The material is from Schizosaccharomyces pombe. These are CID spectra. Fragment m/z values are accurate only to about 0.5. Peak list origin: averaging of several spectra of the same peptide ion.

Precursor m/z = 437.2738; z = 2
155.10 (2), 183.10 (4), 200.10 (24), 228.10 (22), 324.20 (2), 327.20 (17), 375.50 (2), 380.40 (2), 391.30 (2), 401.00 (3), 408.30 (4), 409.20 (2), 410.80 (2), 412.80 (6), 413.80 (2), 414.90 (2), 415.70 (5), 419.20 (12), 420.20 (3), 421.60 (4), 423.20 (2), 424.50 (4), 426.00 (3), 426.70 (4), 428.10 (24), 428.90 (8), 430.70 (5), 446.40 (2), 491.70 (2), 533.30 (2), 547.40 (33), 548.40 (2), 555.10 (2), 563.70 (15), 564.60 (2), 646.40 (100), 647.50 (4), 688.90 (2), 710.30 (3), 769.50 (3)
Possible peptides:
1. NLVTSLVK, good
Modified residues: none; Elemental formula: C39H72N10O12; Explained intensity: 60%; Protein: Large ribosomal subunit protein bL17m (mrpl8, O94345); Organism: Schizosaccharomyces pombe; Residues the ladder does not order: N1-L2, T4-K8
Labelled peaks: 646.40 y6; 547.40 y5; 200.10 a2; 228.10 b2; 327.20 b3; 647.50 y6 M+1; 710.30 b7-NH3; 548.40 y5 M+1